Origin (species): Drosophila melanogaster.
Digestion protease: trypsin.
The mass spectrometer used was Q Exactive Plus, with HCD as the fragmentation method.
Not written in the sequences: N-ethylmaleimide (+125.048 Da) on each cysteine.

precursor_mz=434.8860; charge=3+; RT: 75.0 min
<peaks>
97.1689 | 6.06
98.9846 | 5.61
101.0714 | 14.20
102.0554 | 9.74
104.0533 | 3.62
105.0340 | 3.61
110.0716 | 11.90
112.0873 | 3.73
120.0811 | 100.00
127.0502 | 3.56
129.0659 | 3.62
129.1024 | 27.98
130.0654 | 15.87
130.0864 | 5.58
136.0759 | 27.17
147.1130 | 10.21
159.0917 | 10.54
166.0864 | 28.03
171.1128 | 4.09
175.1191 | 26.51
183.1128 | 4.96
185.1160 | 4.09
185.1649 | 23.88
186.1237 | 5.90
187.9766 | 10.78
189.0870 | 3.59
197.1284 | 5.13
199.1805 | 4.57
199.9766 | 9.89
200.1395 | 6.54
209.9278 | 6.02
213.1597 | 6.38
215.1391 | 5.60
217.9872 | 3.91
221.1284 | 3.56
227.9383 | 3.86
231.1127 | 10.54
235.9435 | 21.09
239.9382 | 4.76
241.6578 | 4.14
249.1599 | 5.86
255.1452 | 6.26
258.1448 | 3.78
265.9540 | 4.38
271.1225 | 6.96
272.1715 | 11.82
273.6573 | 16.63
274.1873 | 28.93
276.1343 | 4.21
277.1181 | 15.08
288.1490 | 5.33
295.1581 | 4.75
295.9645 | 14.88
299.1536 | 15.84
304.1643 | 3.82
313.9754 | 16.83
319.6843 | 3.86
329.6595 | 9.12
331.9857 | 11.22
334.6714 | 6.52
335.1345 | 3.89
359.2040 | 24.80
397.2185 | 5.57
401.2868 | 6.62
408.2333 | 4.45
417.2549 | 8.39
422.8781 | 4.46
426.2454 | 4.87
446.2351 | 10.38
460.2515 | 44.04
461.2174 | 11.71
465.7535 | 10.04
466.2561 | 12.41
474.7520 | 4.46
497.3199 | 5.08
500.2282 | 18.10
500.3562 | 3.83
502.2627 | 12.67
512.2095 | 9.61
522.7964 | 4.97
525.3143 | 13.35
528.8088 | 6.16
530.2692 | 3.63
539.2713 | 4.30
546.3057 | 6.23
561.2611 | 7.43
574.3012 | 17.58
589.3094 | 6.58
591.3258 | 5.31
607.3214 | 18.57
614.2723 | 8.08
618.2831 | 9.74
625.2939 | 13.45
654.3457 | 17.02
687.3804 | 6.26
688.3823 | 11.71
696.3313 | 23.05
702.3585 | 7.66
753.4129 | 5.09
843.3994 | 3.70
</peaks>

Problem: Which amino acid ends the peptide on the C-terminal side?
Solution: Arginine, written R.

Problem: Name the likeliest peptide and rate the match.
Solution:
1) SGTHELAFTSPR - firm

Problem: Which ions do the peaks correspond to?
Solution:
175.1191,y(1)
272.1715,y(2)
359.2040,y(3)
460.2515,y(4)
607.3214,y(5)
304.1643,y(5)^2+
512.2095,b(5)
625.2939,b(6)
696.3313,b(7)
843.3994,b(8)
255.1452,y(2)-NH3
589.3094,y(5)-H2O
295.1581,y(5)-H2O^2+
127.0502,b(2)-H2O
102.0554,imm E
110.0716,imm H
112.0873,imm R-NH3
120.0811,imm F
Likely interfering peptide: MRPDWGDGDVR (3+), giving y(2) 274.1873, b(2) 288.1490, y(4) 446.2351, b(4) 500.2282, y(5) 561.2611, y(6) 618.2831